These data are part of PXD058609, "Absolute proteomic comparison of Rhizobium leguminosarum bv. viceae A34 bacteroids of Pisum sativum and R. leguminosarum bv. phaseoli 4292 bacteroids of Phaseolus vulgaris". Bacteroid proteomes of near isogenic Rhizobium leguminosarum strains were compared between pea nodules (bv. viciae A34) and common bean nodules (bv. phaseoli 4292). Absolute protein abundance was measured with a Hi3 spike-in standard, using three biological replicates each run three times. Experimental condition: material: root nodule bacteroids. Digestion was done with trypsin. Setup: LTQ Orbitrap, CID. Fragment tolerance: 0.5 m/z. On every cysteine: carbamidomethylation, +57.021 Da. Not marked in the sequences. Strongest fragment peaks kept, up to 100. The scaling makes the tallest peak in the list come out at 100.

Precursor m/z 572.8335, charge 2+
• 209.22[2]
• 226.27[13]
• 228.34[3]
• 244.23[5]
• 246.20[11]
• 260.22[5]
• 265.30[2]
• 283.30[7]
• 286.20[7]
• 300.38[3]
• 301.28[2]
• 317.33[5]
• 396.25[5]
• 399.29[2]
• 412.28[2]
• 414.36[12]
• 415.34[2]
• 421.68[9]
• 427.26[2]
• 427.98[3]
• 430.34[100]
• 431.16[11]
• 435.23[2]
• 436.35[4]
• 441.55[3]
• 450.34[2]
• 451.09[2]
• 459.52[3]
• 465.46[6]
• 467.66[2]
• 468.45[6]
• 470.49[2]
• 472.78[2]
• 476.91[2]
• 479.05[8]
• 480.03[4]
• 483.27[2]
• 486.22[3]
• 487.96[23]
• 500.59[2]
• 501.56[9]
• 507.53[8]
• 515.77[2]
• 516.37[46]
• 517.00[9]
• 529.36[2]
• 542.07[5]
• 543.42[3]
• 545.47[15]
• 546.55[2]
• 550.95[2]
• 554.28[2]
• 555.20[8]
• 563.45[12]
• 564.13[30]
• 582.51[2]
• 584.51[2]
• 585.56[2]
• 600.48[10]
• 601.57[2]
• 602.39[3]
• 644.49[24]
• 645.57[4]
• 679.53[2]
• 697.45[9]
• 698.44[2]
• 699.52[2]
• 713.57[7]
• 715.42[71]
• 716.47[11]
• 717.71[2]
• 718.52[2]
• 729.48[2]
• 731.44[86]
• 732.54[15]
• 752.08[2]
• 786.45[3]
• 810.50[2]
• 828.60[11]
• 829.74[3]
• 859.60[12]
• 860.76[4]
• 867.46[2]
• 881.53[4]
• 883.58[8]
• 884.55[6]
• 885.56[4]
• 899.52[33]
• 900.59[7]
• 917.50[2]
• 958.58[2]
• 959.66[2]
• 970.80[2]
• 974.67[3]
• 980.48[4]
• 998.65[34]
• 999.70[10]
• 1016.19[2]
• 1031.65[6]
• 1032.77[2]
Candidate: IGDKSVDLAVK
Conf.: secure, 99%
Modifications: none
Molecular formula: C50H89N13O17
Calculated monoisotopic mass: 1143.6499 Da
Precursor mass error: +2.2 ppm
Cleavages seen: 10 of 10
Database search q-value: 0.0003
Source protein: Citrate synthase (gltA, A0A8G2J2N4)
Protein positions: 10-20
Organism: Rhizobium leguminosarum
Precursor neutral mass: 1143.652 Da
Order not fixed by the main ion series: none
Peak assignments:
| m/z | ion |
|---|---|
| 246.20 | y2 |
| 317.33 | y3 |
| 430.34 | y4 |
| 545.47 | y5 |
| 644.49 | y6 |
| 731.44 | y7 |
| 859.60 | y8 |
| 974.67 | y9 |
| 487.96 | y9^2 |
| 1031.65 | y10 |
| 516.37 | y10^2 |
| 286.20 | b3 |
| 414.36 | b4 |
| 501.56 | b5 |
| 600.48 | b6 |
| 715.42 | b7 |
| 828.60 | b8 |
| 899.52 | b9 |
| 998.65 | b10 |
| 228.34 | y2-18 |
| 300.38 | y3-17 |
| 713.57 | y7-18 |
| 396.25 | b4-18 |
| 483.27 | b5-18 |
| 582.51 | b6-18 |
| 697.45 | b7-18 |
| 810.50 | b8-18 |
| 881.53 | b9-18 |
| 564.13 | parent-18^2 |
| 415.34 | b4+i |
| 431.16 | y4+i |
| 546.55 | y5+i |
| 601.57 | b6+i |
| 645.57 | y6+i |
| 716.47 | b7+i |
| 732.54 | y7+i |
| 829.74 | b8+i |
| 860.76 | y8+i |
| 900.59 | b9+i |
| 999.70 | b10+i |
| 1032.77 | y10+i |